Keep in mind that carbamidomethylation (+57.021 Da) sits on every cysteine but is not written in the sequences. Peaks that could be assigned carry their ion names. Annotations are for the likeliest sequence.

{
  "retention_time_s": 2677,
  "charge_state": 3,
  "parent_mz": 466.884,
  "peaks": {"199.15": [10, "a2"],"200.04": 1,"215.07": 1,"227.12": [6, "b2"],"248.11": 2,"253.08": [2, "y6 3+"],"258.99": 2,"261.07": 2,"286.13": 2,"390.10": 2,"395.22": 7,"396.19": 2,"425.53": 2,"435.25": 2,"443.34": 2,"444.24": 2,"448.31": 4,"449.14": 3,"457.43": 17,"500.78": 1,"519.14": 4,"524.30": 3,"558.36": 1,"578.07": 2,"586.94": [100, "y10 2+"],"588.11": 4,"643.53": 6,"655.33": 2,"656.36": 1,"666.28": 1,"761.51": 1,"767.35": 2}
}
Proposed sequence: LIGDDEHGWSNR
Probability correct: 90%
Modifications: none
Formula: C59H87N19O21
Monoisotopic mass: 1397.6324 Da
Matched intensity: 59%
Backbone bonds with an ion: 2 of 11
Source protein: Phosphoenolpyruvate carboxykinase (ATP) (pckA, A0A7V9Z4I8)
Protein positions: 250-261
Species: Thermaerobacillus caldiproteolyticus
Order not shown by the fragments: G3-E6, H7-R12

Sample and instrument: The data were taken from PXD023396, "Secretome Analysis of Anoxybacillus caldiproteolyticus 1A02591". Derived from Thermaerobacillus caldiproteolyticus. Experimental condition: strain: 1A02591; material: culture supernatant (secretome); medium: casein medium (0.3% casein, 0.2% yeast extract, artificial seawater, pH 7.5); time: 12 h growth at 55°C; extract: TCA/acetone precipitated proteins, trypsin digest; genome: JAEILW000000000. For digestion, trypsin was used. MS/MS on LTQ Orbitrap Elite, fragmentation by CID. Fragments were measured at unit resolution, so match them within 0.5 m/z.